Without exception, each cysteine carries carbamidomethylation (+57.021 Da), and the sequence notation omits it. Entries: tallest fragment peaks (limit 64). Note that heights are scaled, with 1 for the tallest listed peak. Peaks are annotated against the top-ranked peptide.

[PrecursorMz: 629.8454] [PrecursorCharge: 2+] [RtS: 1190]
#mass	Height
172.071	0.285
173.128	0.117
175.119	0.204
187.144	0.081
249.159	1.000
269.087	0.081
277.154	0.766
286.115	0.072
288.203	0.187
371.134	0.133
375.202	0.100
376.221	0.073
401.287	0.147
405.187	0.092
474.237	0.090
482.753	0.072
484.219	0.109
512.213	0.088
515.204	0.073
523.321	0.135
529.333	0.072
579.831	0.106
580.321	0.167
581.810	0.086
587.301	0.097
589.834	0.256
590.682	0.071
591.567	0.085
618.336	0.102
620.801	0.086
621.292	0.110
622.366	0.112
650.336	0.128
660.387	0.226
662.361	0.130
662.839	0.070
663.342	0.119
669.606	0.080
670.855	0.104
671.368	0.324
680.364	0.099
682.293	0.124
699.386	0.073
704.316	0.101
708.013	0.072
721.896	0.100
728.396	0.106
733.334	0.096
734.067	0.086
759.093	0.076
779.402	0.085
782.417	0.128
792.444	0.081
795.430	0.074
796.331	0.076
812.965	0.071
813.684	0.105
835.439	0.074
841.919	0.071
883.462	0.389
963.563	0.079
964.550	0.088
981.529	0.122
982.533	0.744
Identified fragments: {"249.159": "a2", "277.154": "b2", "376.221": "b3", "474.237": "internal IVTC", "523.321": "y4", "782.417": "y6", "883.462": "y7", "982.533": "y8"}
Interpretation: YIVTCVIMQK[Label:2H(4)] [tentative, 55%]; other [tentative, 45%]
Measured neutral mass: 1257.676 Da

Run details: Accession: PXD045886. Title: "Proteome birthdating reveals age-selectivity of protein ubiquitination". The analysed material came from Homo sapiens. Recorded for this sample: treatment: vehicle (DMSO). Proteins were subjected to digestion with trypsin. Tandem mass spectra were obtained on Orbitrap Fusion Lumos by means of HCD fragmentation.